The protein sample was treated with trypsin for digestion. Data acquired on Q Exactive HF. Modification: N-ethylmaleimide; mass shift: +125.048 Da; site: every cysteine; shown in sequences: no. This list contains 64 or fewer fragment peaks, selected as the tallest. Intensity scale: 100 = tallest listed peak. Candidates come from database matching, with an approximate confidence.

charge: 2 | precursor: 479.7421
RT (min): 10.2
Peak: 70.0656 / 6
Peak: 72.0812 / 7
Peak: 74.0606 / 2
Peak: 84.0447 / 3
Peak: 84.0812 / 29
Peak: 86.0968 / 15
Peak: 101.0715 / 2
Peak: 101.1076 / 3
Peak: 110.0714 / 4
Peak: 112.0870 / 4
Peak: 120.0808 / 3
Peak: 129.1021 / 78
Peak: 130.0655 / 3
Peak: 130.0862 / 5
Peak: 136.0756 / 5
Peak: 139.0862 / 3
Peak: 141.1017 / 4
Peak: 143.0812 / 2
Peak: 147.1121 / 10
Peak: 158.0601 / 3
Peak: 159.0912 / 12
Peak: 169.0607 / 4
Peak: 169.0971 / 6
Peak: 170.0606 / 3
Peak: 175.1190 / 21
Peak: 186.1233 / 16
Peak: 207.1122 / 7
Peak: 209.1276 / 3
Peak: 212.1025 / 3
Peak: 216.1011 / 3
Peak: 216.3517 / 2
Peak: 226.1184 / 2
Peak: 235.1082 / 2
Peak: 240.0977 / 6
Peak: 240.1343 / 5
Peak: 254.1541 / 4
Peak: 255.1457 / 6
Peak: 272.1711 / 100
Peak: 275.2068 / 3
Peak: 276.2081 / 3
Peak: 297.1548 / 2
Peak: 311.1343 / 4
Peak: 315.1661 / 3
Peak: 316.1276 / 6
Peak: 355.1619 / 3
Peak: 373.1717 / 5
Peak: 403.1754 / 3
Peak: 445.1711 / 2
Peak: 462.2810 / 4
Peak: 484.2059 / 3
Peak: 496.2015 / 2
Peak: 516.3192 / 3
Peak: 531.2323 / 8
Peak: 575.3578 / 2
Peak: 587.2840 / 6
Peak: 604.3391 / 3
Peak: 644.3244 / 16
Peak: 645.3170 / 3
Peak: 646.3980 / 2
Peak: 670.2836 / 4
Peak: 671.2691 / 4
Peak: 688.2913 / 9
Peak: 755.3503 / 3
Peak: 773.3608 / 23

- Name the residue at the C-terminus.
  The residue is arginine (R).

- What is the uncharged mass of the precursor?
  957.470 Da, from (m/z − 1.00728) × 2.

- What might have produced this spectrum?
  GKEIQCR
Estimated confidence: high, 99%
Also possible: n/a

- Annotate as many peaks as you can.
    175.1190 y1
  403.1754 y2
  531.2323 y3
  644.3244 y4
  773.3608 y5
  186.1233 b2
  315.1661 b3
  755.3503 y5-H2O
  169.0971 b2-NH3
  297.1548 b3-H2O
  84.0447 E-H2O immonium
  84.0812 K-NH3 immonium
  86.0968 L/I immonium
  101.0715 Q immonium
  101.1076 K immonium
  112.0870 R-NH3 immonium

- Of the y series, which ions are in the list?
  y1, y2, y3, y4 and y5.

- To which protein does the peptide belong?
  L-2-hydroxyglutarate dehydrogenase, mitochondrial (L2hgdh, D3ZVS2), residues 247 to 253.

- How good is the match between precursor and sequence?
  That is an error of -0.6 ppm, since the calculated m/z is 479.7424.